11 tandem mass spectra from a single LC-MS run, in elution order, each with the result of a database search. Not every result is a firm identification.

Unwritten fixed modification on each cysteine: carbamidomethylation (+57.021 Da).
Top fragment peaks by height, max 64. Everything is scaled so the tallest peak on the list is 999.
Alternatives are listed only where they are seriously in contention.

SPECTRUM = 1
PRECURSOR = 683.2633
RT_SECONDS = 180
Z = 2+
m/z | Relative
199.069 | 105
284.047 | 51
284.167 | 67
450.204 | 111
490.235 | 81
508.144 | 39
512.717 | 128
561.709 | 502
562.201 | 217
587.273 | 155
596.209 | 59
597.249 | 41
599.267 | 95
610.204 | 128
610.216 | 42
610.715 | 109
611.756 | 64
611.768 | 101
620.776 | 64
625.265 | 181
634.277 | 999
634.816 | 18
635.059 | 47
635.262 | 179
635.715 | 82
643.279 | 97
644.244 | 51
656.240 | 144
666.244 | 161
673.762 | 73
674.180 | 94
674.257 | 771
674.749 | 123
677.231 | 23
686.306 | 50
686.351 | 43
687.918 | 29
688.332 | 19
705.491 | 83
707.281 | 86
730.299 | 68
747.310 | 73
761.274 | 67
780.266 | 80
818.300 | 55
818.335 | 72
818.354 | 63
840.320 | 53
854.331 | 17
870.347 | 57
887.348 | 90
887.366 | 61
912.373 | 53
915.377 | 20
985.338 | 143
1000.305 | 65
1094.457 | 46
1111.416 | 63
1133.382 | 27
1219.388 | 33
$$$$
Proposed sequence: GSVHS(ph)ACSSEHK [0.99]
Theoretical neutral mass: 1364.5180 Da; Explained intensity: 48%; Neutral mass: 1364.512 Da; Order taken from the database: G1-V3, S8-E10
What each peak is:
y2 +HK: 284.167
y5 +SSE: 587.273
y6 +C: 747.310
y7 +A: 818.354
y8 +S(ph): 985.338
y9^2 +H: 561.709
b11^2: 610.216
y8-H3PO4: 887.366
y9-H3PO4^2: 512.717
b5-H3PO4: 450.204
p-H3PO4^2: 634.277
p-H2O^2: 674.257
p-NH3^2: 674.749

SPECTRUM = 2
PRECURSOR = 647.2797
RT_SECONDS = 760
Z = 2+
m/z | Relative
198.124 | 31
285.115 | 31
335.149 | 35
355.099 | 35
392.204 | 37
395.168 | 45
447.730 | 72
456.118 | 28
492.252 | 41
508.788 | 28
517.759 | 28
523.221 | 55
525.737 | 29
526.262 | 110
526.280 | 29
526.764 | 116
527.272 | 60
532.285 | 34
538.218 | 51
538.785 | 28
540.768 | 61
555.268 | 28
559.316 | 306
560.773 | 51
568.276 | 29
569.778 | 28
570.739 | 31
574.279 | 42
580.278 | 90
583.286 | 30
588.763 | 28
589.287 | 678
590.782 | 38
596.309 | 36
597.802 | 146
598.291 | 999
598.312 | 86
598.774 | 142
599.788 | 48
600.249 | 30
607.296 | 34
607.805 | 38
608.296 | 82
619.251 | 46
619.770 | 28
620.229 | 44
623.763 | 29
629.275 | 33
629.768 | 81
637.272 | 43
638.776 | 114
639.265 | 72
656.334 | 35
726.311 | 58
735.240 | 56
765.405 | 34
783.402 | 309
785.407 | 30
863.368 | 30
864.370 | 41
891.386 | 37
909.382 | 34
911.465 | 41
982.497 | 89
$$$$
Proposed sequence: GSS(ph)AQHSPSSLR [0.95]
Theoretical neutral mass: 1292.5510 Da; Explained intensity: 42%; Neutral mass: 1292.545 Da; Order taken from the database: G1-S3, H6-S7, P8-R12
What each peak is:
y5: 559.316
y7 +HS: 783.402
y7^2: 392.204
y8 +Q: 911.465
y9 +A: 982.497
b7: 735.240
y7-H2O: 765.405
y10-H3PO4^2: 526.262
y11-H3PO4^2: 569.778
b4-H3PO4: 285.115
b7-H3PO4: 637.272
p-H3PO4^2: 598.291
y10-H3PO4^2 M+1: 526.764

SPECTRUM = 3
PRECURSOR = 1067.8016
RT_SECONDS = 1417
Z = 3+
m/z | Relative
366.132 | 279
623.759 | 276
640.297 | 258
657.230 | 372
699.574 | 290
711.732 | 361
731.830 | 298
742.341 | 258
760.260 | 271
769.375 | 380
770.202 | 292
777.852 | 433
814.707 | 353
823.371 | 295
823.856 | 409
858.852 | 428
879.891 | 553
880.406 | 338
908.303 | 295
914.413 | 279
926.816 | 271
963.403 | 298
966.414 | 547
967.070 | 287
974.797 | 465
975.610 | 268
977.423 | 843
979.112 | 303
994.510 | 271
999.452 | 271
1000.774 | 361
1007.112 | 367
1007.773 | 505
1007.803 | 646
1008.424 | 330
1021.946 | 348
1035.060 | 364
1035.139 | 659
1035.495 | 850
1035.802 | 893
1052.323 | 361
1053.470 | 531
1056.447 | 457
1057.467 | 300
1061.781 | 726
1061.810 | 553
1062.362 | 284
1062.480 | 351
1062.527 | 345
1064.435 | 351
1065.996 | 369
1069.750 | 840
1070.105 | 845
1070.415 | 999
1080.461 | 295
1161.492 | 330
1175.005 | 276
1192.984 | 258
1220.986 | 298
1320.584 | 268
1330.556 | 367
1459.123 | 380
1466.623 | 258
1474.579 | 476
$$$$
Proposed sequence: SPSPSSPAAVNHHSSSDIS(ph)PVSNESTSSSPGK [0.35]; SPSPSSPAAVNHHSSSDISPVSNES(ph)TSSSPGK [0.05]; SPSPSSPAAVNHHSSSDISPVSNESTSSS(ph)PGK [0.05]; something unlisted [0.55]
These differ only in where the modification sits.
Neutral mass: 3200.383 Da
What each peak is under the best match:
y11: 1080.461
b7: 640.297
b17^2: 823.371
b18^2 +I: 879.891
b19^2 +S(ph): 963.403
b26^2: 1320.584
y11-H2O: 1062.480
b19-H3PO4^2: 914.413
p-H3PO4^3: 1035.139
p-H2O^3: 1061.810

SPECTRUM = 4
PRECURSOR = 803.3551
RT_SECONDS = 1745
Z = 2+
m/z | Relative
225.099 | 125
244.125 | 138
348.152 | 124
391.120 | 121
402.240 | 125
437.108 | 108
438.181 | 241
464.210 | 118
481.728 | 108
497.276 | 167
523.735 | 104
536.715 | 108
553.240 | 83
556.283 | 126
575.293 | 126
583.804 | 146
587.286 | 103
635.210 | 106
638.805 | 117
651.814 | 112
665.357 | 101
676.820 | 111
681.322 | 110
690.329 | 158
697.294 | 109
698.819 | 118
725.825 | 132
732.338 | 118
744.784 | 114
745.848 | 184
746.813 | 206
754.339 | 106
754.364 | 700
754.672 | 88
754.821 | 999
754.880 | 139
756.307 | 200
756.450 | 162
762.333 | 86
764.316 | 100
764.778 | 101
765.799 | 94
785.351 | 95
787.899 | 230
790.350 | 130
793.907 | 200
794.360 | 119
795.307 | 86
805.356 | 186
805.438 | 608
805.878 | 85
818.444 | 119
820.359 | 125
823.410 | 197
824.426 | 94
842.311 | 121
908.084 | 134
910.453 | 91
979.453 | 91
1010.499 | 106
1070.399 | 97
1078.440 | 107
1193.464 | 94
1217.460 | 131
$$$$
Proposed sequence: VGKEDS(ph)SSAEFLEK [0.75]; VGKEDSS(ph)SAEFLEK [0.10]
These differ only in where the modification sits.
Neutral mass: 1604.696 Da
What each peak is under the best match:
y5: 665.357
y7 +SA: 823.410
y8 +S: 910.453
b10: 1070.399
b11 +F: 1217.460
b13-H3PO4^2: 681.322
p-H3PO4^2: 754.364
p-H2O^2: 794.360

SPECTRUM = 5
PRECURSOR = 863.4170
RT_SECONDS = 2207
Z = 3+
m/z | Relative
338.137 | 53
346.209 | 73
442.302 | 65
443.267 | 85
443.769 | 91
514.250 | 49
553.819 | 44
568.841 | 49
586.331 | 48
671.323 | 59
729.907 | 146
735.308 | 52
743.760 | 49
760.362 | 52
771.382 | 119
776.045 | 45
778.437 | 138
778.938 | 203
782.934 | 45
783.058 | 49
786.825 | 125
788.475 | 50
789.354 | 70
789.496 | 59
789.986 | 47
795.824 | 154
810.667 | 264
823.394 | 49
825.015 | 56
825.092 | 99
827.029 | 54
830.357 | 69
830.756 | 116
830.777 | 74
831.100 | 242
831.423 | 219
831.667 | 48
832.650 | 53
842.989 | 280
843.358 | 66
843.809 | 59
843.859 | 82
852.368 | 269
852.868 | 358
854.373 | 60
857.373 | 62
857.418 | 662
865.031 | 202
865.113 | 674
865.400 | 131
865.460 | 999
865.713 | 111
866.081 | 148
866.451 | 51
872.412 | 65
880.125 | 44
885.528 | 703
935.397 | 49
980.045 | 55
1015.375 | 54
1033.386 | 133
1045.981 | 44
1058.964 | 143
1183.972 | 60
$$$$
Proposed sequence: ELS(ph)HEDLEPPPEHIPPPPRPPK [0.90]
Theoretical neutral mass: 2587.2472 Da; Explained intensity: 40%; Neutral mass: 2587.229 Da; Order taken from the database: E1-E8, P10-H13, P17-K22
What each peak is:
y6^2: 346.209
y7 +P: 788.475
y8 +P: 885.528
y8^2: 443.267
y13^2: 729.907
y14^2 +P: 778.437
b8: 1033.386
b13^2: 795.824
b14^2 +I: 852.368
b8-H3PO4: 935.397
b8-H2O: 1015.375
b13-H2O^2: 786.825
b14-H2O^2: 843.358
p-H3PO4^3: 830.756
p-H2O^3: 857.418
y8^2 M+1: 443.769
y14^2 M+1: 778.938
b14-H2O^2 M+1: 843.859
b14^2 M+1: 852.868

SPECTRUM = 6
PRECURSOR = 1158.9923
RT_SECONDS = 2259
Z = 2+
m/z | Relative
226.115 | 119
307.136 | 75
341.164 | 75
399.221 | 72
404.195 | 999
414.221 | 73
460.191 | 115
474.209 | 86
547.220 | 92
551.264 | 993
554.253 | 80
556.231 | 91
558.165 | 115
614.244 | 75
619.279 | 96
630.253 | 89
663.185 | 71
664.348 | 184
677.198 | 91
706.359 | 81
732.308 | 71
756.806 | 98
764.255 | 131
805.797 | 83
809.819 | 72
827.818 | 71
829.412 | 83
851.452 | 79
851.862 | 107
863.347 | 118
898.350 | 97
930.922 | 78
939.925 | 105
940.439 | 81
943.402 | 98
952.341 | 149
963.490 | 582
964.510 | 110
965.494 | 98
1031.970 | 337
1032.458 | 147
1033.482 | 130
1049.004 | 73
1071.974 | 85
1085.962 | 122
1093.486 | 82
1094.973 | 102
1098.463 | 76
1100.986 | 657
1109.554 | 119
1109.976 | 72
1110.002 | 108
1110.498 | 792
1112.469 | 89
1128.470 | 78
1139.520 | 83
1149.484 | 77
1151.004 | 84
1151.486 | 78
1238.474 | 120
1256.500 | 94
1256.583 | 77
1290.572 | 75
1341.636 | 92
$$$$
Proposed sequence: SS(ph)PSHSTTSGETDPTTIFPCK [0.45]; S(ph)SPSHSTTSGETDPTTIFPCK [0.40]
These differ only in where the modification sits.
Neutral mass: 2315.970 Da
What each peak is under the best match:
y3 +PCK: 404.195
y4 +F: 551.264
y5 +I: 664.348
y8 +PTT: 963.490
y17^2: 939.925
y19^2 +PS: 1031.970
b7: 764.255
b9 +TS: 952.341
y17-H2O^2: 930.922
b5-H2O: 558.165
b13-H3PO4: 1256.500
p-H3PO4^2: 1110.002

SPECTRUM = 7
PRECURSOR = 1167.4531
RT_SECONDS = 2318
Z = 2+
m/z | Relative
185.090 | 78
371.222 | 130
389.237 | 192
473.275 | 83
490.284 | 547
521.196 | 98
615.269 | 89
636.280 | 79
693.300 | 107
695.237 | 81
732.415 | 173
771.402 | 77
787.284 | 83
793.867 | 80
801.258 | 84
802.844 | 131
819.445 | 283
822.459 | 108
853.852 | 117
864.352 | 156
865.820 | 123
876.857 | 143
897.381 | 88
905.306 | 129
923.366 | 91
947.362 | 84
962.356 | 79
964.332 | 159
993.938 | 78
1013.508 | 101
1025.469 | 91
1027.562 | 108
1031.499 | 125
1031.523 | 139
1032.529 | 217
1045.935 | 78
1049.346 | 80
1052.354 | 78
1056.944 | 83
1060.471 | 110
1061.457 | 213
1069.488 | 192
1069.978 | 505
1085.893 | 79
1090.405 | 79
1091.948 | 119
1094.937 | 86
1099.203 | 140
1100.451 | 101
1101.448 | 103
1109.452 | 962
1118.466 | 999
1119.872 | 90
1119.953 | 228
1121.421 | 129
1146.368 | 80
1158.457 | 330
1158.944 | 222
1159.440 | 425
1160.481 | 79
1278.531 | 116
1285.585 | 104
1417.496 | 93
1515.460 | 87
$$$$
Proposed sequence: DTYSDRS(ph)GSSS(ph)PDSEITELK [0.30]; DTYS(ph)DRSGSSS(ph)PDSEITELK [0.10]; DT(ph)YSDRSGSSS(ph)PDSEITELK [0.10]; DTYSDRSGS(ph)SS(ph)PDSEITELK [0.10]; something unlisted [0.40]
These differ only in where the modification sits.
Neutral mass: 2332.892 Da
What each peak is under the best match:
y3 +ELK: 389.237
y4 +T: 490.284
y6 +EI: 732.415
y7 +S: 819.445
y9 +PD: 1031.523
y15^2: 876.857
b7: 905.306
b9 +GS: 1049.346
b13: 1515.460
y3-H2O: 371.222
y9-H2O: 1013.508
y19-NH3^2: 1101.448
b8-H3PO4: 864.352
b13-H3PO4: 1417.496
b17-H2O^2: 964.332
b19-NH3^2: 1085.893
p-H3PO4^2: 1118.466
p-H2O^2: 1158.457
p-NH3^2: 1158.944
p-NH3^2 M+1: 1159.440

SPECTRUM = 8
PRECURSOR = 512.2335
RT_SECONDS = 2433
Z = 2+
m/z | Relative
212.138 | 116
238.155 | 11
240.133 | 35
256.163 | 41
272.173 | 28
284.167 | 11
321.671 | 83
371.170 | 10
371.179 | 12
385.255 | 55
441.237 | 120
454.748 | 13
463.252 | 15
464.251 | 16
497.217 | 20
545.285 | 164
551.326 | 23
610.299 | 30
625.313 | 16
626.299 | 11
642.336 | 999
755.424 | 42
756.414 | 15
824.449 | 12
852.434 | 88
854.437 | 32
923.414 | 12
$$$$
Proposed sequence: TS(ph)LPCIPR [0.75]; T(ph)SLPCIPR [0.25]
These differ only in where the modification sits.
Neutral mass: 1022.452 Da
What each peak is under the best match:
y2 +PR: 272.173
y3 +I: 385.255
y4 +C: 545.285
y5 +P: 642.336
y5^2: 321.671
y6 +L: 755.424
y5-NH3: 625.313
y7-H3PO4: 824.449
p-H3PO4^2: 463.252

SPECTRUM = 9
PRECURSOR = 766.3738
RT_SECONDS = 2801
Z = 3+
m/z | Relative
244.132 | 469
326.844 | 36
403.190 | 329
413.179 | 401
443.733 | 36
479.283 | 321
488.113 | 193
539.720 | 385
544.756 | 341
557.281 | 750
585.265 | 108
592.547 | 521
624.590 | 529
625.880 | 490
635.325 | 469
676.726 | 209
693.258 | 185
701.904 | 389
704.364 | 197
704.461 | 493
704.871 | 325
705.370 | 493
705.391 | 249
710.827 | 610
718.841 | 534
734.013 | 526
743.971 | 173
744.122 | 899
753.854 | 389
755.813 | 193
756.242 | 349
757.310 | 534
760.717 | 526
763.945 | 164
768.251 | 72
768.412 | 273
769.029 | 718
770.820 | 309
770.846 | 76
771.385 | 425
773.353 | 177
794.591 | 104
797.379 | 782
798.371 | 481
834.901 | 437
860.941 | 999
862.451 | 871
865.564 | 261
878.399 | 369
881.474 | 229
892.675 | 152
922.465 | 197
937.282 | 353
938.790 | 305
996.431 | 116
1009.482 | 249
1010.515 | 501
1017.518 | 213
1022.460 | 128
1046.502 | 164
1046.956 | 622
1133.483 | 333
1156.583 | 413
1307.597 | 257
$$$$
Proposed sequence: RPRS(ph)PPSSPVFFASPSPTFR [0.45]; RPRSPPSS(ph)PVFFASPSPTFR [0.40]; RPRSPPS(ph)SPVFFASPSPTFR [0.05]
These differ only in where the modification sits.
Neutral mass: 2296.100 Da
What each peak is under the best match:
y6: 704.364
y8 +AS: 862.451
y10 +FF: 1156.583
y16^2: 860.941
b13^2: 753.854
b14^2 +S: 797.379
b4-H3PO4: 479.283
b13-H3PO4^2: 704.871
p-NH3^3: 760.717
b13-H3PO4^2 M+1: 705.370

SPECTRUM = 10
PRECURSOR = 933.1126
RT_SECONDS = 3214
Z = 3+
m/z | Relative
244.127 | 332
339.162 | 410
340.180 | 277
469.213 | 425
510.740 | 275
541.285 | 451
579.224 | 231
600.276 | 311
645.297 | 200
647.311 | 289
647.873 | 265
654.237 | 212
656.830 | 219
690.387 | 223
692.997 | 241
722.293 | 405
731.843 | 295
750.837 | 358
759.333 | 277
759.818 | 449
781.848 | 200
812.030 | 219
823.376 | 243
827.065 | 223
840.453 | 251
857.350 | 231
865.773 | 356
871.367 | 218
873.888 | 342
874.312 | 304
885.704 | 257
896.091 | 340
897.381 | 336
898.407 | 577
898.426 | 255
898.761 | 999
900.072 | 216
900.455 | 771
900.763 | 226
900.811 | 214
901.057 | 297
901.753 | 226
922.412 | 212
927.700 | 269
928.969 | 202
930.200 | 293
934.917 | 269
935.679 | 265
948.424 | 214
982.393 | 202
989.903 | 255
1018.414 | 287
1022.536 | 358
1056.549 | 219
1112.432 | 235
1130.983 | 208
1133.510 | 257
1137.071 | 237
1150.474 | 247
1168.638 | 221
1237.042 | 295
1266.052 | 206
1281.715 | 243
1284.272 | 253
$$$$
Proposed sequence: LPEPSVLSEVTKPPPCLENSS(ph)PPSR [0.35]; LPEPSVLSEVTKPPPCLENS(ph)SPPSR [0.15]; LPEPSVLSEVTKPPPCLENSSPPS(ph)R [0.05]; something unlisted [0.45]
These differ only in where the modification sits.
Neutral mass: 2796.316 Da
What each peak is under the best match:
y13^2: 759.333
y14^2 +K: 823.376
y15^2 +T: 873.888
b3 +LPE: 340.180
p-H3PO4^3: 900.455

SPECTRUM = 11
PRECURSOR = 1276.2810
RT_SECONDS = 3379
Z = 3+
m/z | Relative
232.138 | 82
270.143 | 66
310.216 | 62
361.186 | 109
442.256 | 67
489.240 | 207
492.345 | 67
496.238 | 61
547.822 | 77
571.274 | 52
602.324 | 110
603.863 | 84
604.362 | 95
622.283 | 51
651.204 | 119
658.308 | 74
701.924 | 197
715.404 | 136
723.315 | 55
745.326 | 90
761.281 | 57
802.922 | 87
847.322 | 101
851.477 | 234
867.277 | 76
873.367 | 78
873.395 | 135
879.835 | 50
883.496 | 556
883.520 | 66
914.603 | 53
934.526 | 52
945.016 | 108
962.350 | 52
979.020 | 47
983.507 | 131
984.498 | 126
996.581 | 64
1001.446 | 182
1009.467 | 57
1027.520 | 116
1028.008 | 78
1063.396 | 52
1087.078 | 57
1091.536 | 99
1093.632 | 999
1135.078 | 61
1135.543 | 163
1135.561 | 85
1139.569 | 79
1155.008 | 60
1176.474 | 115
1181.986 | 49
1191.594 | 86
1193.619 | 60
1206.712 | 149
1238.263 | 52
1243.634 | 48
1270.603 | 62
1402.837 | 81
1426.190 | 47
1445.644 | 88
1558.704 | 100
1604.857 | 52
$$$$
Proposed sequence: VSEPGTSSQQSDEILSESPS(ph)PSDPVLPLPALIQEGR [0.90]; VSEPGTSSQQSDEILSES(ph)PSPSDPVLPLPALIQEGR [0.10]
These differ only in where the modification sits.
Theoretical neutral mass: 3825.8197 Da; Explained intensity: 64%; Neutral mass: 3825.821 Da; Order taken from the database: V1-T6, S11-I14, E17-S18, P19-S20, P21-D23, P24-V25, P29-A30, G35-R36
What each peak is under the best match:
y2 +GR: 232.138
y3 +E: 361.186
y4 +Q: 489.240
y5 +I: 602.324
y6 +L: 715.404
y8 +PA: 883.496
y8^2: 442.256
y9 +L: 996.581
y10 +P: 1093.632
y11 +L: 1206.712
y11^2: 603.863
y13 +PV: 1402.837
y13^2: 701.924
y16^2 +PSD: 851.477
y18^2 +PS(ph): 983.507
y20^2 +ES: 1091.536
y21^2 +S: 1135.078
y22^2 +L: 1191.594
b6: 571.274
b7 +S: 658.308
b8 +S: 745.326
b9 +Q: 873.395
b10 +Q: 1001.446
b14: 1445.644
b15 +L: 1558.704
y18-H3PO4^2: 934.526
p-H3PO4^3: 1243.634
p-NH3^3: 1270.603
PSDPV internal: 496.238
y11^2 M+1: 604.362

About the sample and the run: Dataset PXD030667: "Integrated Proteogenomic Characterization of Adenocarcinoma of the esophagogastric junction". Organism(s): Homo sapiens. Protease: trypsin. The experiment used autoflex as its mass spectrometer.